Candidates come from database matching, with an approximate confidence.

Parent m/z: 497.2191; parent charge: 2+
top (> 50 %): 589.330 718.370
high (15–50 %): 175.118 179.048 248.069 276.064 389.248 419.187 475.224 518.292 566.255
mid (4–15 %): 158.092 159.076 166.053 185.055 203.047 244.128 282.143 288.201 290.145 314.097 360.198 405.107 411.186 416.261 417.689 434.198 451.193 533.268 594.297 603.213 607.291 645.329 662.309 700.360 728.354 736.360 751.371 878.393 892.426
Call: N[+0.9840]C[+57.0215]EAETLR
Posterior probability: 0.99
Mods: deamidation on N1 and carbamidomethylation on C2; Elemental formula: C38H64N12O17S; Theoretical neutral mass: 992.4233 Da; Cleavages seen: 7 of 7; Source protein: E3 ubiquitin-protein ligase MYCBP2 (MYCBP2, O75592); Position in protein: 3893-3900; Observed mass: 992.424 Da; Stretches of unproven order: none
Peak labels: 175.118: y1, 288.201: y2, 389.248: y3, 518.292: y4, 589.330: y5, 718.370: y6, 878.393: y7, 276.064: b2, 405.107: b3, 158.092: y1-NH3, 700.360: y6-H2O, 248.069: a2

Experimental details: In terms of species, the sample is from Homo sapiens. Sample conditions: run type: fraction series; strain: Jurkat; material: cell lysate; extract: ubiquitinated peptides (COFRADIC enrichment); method: Q Exactive. The digest was prepared with trypsin. Method used for fragmentation: HCD.